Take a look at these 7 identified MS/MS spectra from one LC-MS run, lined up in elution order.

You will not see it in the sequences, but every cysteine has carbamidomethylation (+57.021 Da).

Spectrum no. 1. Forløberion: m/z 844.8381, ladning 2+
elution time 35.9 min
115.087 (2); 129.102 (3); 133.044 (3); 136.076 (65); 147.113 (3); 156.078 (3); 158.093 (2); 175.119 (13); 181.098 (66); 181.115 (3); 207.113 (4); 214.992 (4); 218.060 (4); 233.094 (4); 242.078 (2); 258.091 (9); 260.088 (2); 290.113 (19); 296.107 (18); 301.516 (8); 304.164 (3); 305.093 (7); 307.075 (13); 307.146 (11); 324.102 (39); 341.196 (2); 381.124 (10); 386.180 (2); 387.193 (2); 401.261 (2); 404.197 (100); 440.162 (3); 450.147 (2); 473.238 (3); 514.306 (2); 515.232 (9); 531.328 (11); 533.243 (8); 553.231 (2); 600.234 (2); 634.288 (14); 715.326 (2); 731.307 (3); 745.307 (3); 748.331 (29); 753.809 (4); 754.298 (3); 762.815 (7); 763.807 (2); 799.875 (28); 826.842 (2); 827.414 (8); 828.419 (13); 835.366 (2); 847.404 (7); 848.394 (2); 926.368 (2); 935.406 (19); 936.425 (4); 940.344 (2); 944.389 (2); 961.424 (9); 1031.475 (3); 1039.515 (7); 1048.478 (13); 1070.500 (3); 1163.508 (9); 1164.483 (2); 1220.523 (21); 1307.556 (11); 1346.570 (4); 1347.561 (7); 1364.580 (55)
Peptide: YCGSGDSNVNTEPCK with an M+1 precursor (99%)
Theoretical neutral mass: 1686.6614 Da | Matched intensity: 65% | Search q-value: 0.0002
Fragment assignments: y1-H2O at 129.102 | imm(C(cam)) at 133.044 | imm(Y) at 136.076 | y1 at 147.113 | internal CG at 218.060 | internal SGD-H2O at 242.078 | internal PC at 258.091 | internal SGD at 260.088 | y2-NH3 at 290.113 | a2 at 296.107 | internal CGS at 305.093 | y2 at 307.146 | b2 at 324.102 | b3 at 381.124 | y3 at 404.197 | b4-H2O at 450.147 | y4-H2O at 515.232 | y4 at 533.243 | y5 at 634.288 | y6-NH3 at 731.307 | y6 at 748.331 | y14-H2O^2+ at 753.809 | y14-NH3^2+ at 754.298 | y14^2+ at 762.815 | y7 at 847.404 | b9 at 940.344 | y9 at 1048.478 | y10 at 1163.508 | y11 at 1220.523 | y12 at 1307.556 | y13-H2O at 1346.570 | y13-NH3 at 1347.561 | y13 at 1364.580

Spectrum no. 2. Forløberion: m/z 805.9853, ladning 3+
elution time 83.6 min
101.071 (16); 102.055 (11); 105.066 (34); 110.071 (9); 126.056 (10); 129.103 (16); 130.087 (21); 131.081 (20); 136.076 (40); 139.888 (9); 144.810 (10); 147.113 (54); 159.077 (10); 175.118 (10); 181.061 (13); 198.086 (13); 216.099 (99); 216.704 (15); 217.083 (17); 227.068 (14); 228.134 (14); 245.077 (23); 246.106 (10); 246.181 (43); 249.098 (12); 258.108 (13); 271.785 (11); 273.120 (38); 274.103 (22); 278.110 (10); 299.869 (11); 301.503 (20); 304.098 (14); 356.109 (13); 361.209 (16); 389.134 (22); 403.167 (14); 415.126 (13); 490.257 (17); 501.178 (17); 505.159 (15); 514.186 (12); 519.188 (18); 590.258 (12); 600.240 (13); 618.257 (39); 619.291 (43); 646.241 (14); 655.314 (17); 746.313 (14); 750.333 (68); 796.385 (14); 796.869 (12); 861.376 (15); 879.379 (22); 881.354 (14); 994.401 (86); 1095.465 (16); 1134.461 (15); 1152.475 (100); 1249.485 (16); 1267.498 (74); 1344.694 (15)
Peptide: SQGMDVQEDSAN[Deamidated]GTDEMEEDVK with an M+1 precursor (90%)
Theoretical neutral mass: 2413.9373 Da | Matched intensity: 76%
Fragment assignments: imm(Q) at 101.071 | imm(E) at 102.055 | y1-H2O at 129.103 | y1-NH3 at 130.087 | internal SA-CO at 131.081 | y1 at 147.113 | internal SA at 159.077 | b2-H2O at 198.086 | b2 at 216.099 | internal TD at 217.083 | internal ED-H2O at 227.068 | internal VQ at 228.134 | internal ED at 245.077 | y2 at 246.181 | internal QE at 258.108 | b3 at 273.120 | internal DSA at 274.103 | internal GMD at 304.098 | y3 at 361.209 | internal DSAN[Deamidated] at 389.134 | internal GMDV at 403.167 | y4 at 490.257 | b5-H2O at 501.178 | internal DEME at 505.159 | b5 at 519.188 | a6 at 590.258 | b6-H2O at 600.240 | b6 at 618.257 | y5 at 619.291 | b7 at 746.313 | y6 at 750.333 | y7-H2O at 861.376 | y7 at 879.379 | y8 at 994.401 | y9 at 1095.465 | y10-H2O at 1134.461 | y10 at 1152.475 | y11-H2O at 1249.485 | y11 at 1267.498

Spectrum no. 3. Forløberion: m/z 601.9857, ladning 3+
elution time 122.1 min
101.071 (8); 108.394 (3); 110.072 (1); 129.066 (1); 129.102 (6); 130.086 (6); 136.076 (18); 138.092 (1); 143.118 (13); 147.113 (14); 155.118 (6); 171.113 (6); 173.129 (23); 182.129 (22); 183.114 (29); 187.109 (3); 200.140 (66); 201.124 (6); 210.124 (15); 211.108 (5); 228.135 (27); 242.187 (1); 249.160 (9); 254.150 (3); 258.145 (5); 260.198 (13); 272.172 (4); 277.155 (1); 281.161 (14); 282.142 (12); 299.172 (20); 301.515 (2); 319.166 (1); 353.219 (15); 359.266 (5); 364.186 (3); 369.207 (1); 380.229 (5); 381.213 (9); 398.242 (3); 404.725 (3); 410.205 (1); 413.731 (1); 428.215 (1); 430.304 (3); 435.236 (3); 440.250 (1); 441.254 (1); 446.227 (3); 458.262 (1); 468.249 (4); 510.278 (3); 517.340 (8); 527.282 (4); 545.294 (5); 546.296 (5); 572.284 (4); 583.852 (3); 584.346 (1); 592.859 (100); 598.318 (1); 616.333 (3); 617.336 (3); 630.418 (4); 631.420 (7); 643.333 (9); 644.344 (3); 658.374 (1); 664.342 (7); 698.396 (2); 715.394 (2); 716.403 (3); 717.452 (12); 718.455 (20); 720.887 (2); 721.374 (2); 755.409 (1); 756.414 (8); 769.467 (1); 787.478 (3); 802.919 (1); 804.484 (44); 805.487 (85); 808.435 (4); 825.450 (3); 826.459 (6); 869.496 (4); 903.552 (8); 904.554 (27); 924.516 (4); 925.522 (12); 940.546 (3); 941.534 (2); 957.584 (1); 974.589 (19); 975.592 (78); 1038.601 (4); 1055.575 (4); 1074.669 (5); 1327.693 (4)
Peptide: SIYIGSQDALIAHYPR (90%)
Theoretical neutral mass: 1802.9315 Da | Matched intensity: 14% | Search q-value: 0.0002 | Specificity: one end was not made by the enzyme
Fragment assignments: imm(Q) at 101.071 | imm(H) at 110.072 | imm(Y) at 136.076 | a2 at 173.129 | b2-H2O at 183.114 | b2 at 201.124 | y2 at 272.172 | b3 at 364.186 | y3 at 435.236 | y4 at 572.284 | y5 at 643.333 | y12^2+ at 664.342 | y13^2+ at 720.887 | y6 at 756.414 | y7 at 869.496 | y8 at 940.546 | y9 at 1055.575 | y12 at 1327.693

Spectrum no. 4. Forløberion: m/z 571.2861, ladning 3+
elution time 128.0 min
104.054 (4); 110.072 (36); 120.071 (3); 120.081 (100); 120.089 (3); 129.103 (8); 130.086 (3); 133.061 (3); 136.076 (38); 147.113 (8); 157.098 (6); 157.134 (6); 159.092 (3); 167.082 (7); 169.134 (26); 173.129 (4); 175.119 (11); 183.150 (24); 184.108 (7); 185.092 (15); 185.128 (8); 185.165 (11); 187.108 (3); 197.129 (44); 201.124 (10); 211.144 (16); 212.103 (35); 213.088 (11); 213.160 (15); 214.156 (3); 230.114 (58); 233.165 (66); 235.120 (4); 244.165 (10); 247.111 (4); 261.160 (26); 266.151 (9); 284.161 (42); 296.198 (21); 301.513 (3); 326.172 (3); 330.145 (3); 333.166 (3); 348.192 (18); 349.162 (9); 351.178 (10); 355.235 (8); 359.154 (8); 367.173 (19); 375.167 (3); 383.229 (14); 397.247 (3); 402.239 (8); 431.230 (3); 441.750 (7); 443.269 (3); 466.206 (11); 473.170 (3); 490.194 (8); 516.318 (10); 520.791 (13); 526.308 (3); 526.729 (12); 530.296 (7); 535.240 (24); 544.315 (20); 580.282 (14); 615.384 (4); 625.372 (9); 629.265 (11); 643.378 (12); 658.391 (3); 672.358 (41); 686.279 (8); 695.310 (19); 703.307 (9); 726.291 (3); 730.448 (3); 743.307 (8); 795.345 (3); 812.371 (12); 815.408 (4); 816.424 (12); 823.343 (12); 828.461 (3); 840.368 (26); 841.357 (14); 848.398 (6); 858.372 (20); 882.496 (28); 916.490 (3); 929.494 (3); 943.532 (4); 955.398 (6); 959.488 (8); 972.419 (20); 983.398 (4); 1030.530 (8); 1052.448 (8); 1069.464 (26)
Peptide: FLSPVVPNYDNVHPN (99%)
Theoretical neutral mass: 1710.8366 Da | Matched intensity: 68% | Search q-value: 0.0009 | Specificity: one end was not made by the enzyme
Fragment assignments: imm(H) at 110.072 | imm(F) at 120.081 | y1 at 133.061 | imm(Y) at 136.076 | internal SP-CO at 157.098 | internal SP-H2O at 167.082 | internal PV-CO at 169.134 | internal LS-CO at 173.129 | internal SP at 185.092 | internal PV at 197.129 | internal LS at 201.124 | y2-H2O at 212.103 | y2-NH3 at 213.088 | y2 at 230.114 | a2 at 233.165 | internal HP at 235.120 | b2 at 261.160 | internal SPV-H2O at 266.151 | internal SPV at 284.161 | internal PVV at 296.198 | b3 at 348.192 | y3-H2O at 349.162 | internal NVH at 351.178 | y3 at 367.173 | internal PNY at 375.167 | internal SPVV at 383.229 | internal LSPV at 397.247 | internal DNVH at 466.206 | internal PNYD at 490.194 | a5 at 516.318 | b5-H2O at 526.308 | y9-NH3^2+ at 526.729 | y9^2+ at 535.240 | b5 at 544.315 | y5 at 580.282 | a6 at 615.384 | b6-H2O at 625.372 | b6 at 643.378 | y6 at 695.310 | internal PNYDNV at 703.307 | y7-H2O at 840.368 | y7 at 858.372 | y8-NH3 at 955.398 | y8 at 972.419 | y9-NH3 at 1052.448 | y9 at 1069.464

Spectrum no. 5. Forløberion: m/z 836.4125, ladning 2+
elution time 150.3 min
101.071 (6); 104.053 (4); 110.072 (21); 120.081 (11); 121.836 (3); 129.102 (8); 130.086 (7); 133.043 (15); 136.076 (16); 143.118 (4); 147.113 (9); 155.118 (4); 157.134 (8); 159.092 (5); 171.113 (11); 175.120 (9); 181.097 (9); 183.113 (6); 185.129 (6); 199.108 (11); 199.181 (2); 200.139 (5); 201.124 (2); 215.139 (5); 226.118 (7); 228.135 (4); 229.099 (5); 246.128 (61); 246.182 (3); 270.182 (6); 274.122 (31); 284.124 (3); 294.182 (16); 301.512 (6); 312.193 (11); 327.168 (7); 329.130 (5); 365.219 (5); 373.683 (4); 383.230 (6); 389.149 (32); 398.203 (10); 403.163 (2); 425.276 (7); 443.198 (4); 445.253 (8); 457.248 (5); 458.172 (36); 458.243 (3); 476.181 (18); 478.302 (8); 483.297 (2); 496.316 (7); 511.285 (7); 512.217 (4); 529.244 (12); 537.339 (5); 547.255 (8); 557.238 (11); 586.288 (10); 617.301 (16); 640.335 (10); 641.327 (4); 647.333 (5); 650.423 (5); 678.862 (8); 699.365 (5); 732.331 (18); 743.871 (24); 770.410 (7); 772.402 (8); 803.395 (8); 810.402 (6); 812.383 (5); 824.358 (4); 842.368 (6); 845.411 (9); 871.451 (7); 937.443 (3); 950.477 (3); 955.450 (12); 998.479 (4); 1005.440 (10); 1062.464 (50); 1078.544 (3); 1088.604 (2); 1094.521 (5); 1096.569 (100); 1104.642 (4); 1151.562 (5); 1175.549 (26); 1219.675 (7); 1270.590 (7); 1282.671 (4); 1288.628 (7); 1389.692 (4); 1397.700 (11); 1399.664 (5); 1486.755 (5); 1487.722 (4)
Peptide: CLDSVPQTAIEYFK with an M+1 precursor (99%)
Theoretical neutral mass: 1669.8022 Da | Matched intensity: 48% | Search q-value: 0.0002
Fragment assignments: imm(Q) at 101.071 | imm(F) at 120.081 | y1-H2O at 129.102 | y1-NH3 at 130.086 | a1 at 133.043 | imm(Y) at 136.076 | y1 at 147.113 | internal AI-CO at 157.134 | internal AI at 185.129 | internal PQ at 226.118 | a2 at 246.128 | b2 at 274.122 | y2 at 294.182 | internal PQT at 327.168 | b3 at 389.149 | internal PQTA at 398.203 | y3 at 457.248 | b4-H2O at 458.172 | b4 at 476.181 | internal PQTAI at 511.285 | b5-H2O at 557.238 | y4 at 586.288 | internal PQTAIE at 640.335 | y5 at 699.365 | y6 at 770.410 | y7 at 871.451 | y9 at 1096.569 | y11 at 1282.671 | y12 at 1397.700

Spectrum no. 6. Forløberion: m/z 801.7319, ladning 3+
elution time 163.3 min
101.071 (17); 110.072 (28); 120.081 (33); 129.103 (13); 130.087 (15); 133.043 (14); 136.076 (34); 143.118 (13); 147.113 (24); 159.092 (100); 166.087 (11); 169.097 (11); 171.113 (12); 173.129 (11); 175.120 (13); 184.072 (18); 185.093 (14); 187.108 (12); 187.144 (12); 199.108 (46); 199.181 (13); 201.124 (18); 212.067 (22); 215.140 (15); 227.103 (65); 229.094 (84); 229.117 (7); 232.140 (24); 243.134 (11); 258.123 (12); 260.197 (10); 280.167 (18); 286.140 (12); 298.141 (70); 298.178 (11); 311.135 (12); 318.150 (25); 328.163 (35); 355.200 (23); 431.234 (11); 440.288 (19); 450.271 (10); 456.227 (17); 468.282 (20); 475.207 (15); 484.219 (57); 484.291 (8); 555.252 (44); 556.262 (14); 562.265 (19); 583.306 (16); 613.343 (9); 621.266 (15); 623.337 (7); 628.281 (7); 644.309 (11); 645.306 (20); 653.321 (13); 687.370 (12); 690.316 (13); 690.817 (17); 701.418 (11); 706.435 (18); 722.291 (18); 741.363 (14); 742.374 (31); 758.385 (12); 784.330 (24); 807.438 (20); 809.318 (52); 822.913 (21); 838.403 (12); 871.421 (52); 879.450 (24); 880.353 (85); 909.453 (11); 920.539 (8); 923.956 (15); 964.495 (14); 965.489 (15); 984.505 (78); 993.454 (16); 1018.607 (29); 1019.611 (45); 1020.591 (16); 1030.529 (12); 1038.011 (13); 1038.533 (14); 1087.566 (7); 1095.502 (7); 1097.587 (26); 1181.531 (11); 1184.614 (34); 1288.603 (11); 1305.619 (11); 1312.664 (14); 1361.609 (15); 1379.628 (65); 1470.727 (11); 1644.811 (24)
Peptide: NNVM[Oxidation]GLISSGTQSILEEESHIK with an M+1 precursor (99%)
Theoretical neutral mass: 2401.1795 Da | Matched intensity: 33% | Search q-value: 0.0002
Fragment assignments: imm(Q) at 101.071 | imm(H) at 110.072 | y1-H2O at 129.103 | y1-NH3 at 130.087 | y1 at 147.113 | b2-NH3 at 212.067 | b2 at 229.094 | y2 at 260.197 | b3-NH3 at 311.135 | internal M[Oxidation]GL at 318.150 | b3 at 328.163 | internal M[Oxidation]GLI at 431.234 | y4 at 484.291 | b6-NH3 at 628.281 | b6 at 645.306 | b7-NH3 at 741.363 | y6 at 742.374 | b7 at 758.385 | y15^2+ at 822.913 | y7 at 871.421 | y16^2+ at 879.450 | y18^2+ at 964.495 | y8 at 984.505 | y19^2+ at 1038.011 | y20^2+ at 1087.566 | y9 at 1097.587 | y10 at 1184.614 | b13-NH3 at 1288.603 | b13 at 1305.619 | y11 at 1312.664 | y13 at 1470.727 | y15 at 1644.811

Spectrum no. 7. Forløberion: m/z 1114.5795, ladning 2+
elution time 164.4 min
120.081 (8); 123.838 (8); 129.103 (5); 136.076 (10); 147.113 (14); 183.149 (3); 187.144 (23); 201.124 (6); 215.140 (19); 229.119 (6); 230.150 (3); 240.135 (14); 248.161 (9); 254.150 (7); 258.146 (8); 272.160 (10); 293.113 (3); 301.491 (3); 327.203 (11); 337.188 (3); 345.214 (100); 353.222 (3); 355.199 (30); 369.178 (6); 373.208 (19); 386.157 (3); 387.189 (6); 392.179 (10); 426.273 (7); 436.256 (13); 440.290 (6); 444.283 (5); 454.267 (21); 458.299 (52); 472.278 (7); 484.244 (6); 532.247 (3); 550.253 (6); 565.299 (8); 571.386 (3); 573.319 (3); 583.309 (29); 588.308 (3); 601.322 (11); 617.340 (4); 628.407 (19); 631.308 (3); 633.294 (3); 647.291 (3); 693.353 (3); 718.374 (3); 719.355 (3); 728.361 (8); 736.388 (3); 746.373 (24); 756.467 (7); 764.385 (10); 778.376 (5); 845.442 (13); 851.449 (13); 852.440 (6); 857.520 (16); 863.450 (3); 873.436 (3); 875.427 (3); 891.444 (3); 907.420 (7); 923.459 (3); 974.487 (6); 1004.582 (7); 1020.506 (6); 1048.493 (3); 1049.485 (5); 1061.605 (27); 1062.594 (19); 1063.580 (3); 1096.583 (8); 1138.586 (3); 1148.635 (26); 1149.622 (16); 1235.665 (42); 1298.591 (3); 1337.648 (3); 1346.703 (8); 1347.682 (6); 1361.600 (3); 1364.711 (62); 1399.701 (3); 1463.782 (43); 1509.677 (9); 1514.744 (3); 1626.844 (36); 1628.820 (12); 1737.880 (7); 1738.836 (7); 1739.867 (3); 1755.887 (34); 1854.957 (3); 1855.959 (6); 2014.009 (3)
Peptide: TLGTVEYVESSGFTQGILPTK with an M+1 precursor (99%)
Theoretical neutral mass: 2226.1420 Da | Matched intensity: 76% | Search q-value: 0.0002
Fragment assignments: imm(F) at 120.081 | y1-H2O at 129.103 | imm(Y) at 136.076 | y1 at 147.113 | a2 at 187.144 | internal TV at 201.124 | b2 at 215.140 | internal VE at 229.119 | y2-H2O at 230.150 | internal GTV-H2O at 240.135 | y2 at 248.161 | b3-H2O at 254.150 | internal GTV at 258.146 | b3 at 272.160 | internal EY at 293.113 | y3-H2O at 327.203 | y3 at 345.214 | b4-H2O at 355.199 | b4 at 373.208 | internal GTVE at 387.189 | y4-H2O at 440.290 | a5 at 444.283 | b5-H2O at 454.267 | y4 at 458.299 | b5 at 472.278 | y5 at 571.386 | b6-H2O at 583.309 | b6 at 601.322 | y6 at 628.407 | a7 at 736.388 | b7-H2O at 746.373 | y7 at 756.467 | b7 at 764.385 | b8-H2O at 845.442 | y8 at 857.520 | b8 at 863.450 | b9-H2O at 974.487 | y9 at 1004.582 | y10 at 1061.605 | y11 at 1148.635 | y12 at 1235.665 | y13-H2O at 1346.703 | y13-NH3 at 1347.682 | y13 at 1364.711 | y14 at 1463.782 | y15 at 1626.844 | y16-H2O at 1737.880 | y16 at 1755.887 | y17 at 1854.957 | y17 M+1 at 1855.959

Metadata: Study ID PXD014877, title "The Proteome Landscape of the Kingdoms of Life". The sample was digested using trypsin. Mass spectrometer Q Exactive, fragmentation HCD.